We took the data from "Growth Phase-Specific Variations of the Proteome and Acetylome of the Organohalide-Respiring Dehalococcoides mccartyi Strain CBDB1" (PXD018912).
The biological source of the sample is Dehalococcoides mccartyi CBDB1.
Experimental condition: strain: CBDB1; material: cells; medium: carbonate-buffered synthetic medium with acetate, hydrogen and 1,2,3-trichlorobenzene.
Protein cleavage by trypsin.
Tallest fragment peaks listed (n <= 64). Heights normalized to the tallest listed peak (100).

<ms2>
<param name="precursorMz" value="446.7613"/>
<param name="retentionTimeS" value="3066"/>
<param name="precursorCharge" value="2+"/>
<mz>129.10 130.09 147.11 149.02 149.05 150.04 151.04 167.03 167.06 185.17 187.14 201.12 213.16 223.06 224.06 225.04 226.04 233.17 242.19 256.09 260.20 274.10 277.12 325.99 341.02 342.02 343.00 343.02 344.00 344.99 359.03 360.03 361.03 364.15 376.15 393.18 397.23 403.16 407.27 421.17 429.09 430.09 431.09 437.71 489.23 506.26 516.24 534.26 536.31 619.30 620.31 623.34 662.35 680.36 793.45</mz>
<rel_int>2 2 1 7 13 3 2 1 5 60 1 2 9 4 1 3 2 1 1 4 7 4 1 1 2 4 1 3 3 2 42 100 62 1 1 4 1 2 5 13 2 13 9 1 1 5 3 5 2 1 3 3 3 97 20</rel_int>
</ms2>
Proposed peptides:
1. VIGSEFIK | 0.99
Precursor mass error: +1.7 ppm | Intensity explained: 42% | From protein: GMP synthase [glutamine-hydrolyzing] (guaA, Q3ZXH7) | Location: 318-325 | Organism: Dehalococcoides mccartyi | Measured neutral mass: 891.508 Da | Residues whose order the peaks leave open: none
Ions assigned: 147.11 [y1+], 260.20 [y2+], 407.27 [y3+], 536.31 [y4+], 623.34 [y5+], 680.36 [y6+], 793.45 [y7+], 397.23 [y7++], 213.16 [b2+], 129.10 [y1-H2O+], 130.09 [y1-NH3+], 662.35 [y6-H2O+], 185.17 [a2+], 242.19 [a3+], 256.09 [int. GSE-H2O], 274.10 [int. GSE], 364.15 [int. SEF], 421.17 [int. GSEF]